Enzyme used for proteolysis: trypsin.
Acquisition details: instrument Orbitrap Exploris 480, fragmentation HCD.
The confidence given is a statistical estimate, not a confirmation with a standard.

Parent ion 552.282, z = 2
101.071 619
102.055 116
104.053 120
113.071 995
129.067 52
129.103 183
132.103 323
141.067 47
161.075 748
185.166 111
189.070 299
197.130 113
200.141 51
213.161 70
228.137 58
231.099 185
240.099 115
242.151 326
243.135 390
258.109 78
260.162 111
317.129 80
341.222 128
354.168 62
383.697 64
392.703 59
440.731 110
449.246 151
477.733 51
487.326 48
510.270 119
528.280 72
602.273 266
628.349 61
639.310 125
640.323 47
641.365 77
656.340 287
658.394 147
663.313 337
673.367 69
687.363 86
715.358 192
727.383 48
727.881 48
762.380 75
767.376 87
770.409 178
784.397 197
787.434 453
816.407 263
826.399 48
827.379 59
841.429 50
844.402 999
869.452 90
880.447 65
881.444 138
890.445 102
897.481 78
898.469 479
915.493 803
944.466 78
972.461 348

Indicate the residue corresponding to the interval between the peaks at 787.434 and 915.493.
The gap amounts to 128.059; the matching residue is glutamine (Q) at residue mass 128.059.

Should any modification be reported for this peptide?
No modifications to list.

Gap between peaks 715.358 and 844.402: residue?
Taking the difference yields 129.044, in agreement with glutamate (E), residue mass 129.043.

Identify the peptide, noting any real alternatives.
GMQERLEQL (almost certain, 99%)

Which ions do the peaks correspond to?
- 132.103: y1
- 260.162: y2
- 658.394: y5
- 787.434: y6
- 915.493: y7
- 189.070: b2
- 317.129: b3
- 602.273: b5
- 715.358: b6
- 844.402: b7
- 972.461: b8
- 242.151: y2-18
- 243.135: y2-17
- 641.365: y5-17
- 770.409: y6-17
- 897.481: y7-18
- 898.469: y7-17
- 449.246: y7-18^2
- 826.399: b7-18
- 827.379: b7-17
- 477.733: b8-18^2
- 161.075: a2
- 687.363: a6
- 816.407: a7
- 944.466: a8
- 240.099: internal QE-18
- 258.109: internal QE
- 528.280: internal ERLE
- 101.071: imm. Q
- 102.055: imm. E
- 104.053: imm. M